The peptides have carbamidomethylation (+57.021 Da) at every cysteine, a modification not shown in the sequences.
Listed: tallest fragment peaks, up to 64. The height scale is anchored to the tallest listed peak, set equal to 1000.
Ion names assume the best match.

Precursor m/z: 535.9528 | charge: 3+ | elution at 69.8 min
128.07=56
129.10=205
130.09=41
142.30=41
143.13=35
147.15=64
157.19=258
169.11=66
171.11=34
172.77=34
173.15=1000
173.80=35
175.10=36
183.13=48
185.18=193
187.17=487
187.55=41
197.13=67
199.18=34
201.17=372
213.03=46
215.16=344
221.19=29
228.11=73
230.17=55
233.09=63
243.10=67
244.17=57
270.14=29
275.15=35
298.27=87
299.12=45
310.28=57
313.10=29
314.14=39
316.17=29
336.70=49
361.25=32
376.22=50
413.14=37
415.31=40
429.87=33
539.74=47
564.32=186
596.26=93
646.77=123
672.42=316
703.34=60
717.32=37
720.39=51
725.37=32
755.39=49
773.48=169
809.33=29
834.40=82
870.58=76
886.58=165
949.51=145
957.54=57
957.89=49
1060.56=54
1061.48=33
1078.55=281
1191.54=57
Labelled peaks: y1 +K 147.15; y2 +K 275.15; y3 +T 376.22; y5 +GM 564.32; y7 +GV 720.39; y8 +N 834.40; y9 +D 949.51; y10 +E 1078.55; y10 2+ 539.74; y11 +I 1191.54; y11 2+ 596.26; y12 2+ +T 646.77; b2 +SL 201.17; b4 +LT 415.31; b8 886.58; y1-H2O 129.10; y10-H2O 1060.56; b2-H2O 183.13; a2 173.15
Possible sequences:
- SLLTIEDNGVGMTKK (0.99)
PTMs: none
Formula: C68H120N18O24S
Calculated mass: 1604.8444 Da
Bonds covered: 11 of 14
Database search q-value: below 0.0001
From protein: Histidine kinase/HSP90-like ATPase domain-containing protein (AB1Y20_002618, A0AB34JB56)
Protein positions: 172-186
Organism: Prymnesium parvum
Precursor neutral mass: 1604.837 Da
Stretches of unproven order: S1-L2, G9-V10, G11-M12

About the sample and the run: Sample from Prymnesium parvum. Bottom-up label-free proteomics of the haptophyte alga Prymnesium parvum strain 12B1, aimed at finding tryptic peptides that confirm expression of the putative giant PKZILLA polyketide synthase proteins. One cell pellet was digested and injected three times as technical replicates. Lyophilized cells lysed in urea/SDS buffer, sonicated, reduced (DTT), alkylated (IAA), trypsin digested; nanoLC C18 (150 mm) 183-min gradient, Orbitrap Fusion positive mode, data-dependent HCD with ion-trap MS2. Recorded for this sample: strain: 12B1; material: lyophilized cell pellet; extract: tryptic peptides (urea/SDS lysate). Digestion was done with trypsin. Which instrument and fragmentation? Orbitrap Fusion and HCD. Fragment m/z values are accurate only to about 0.5.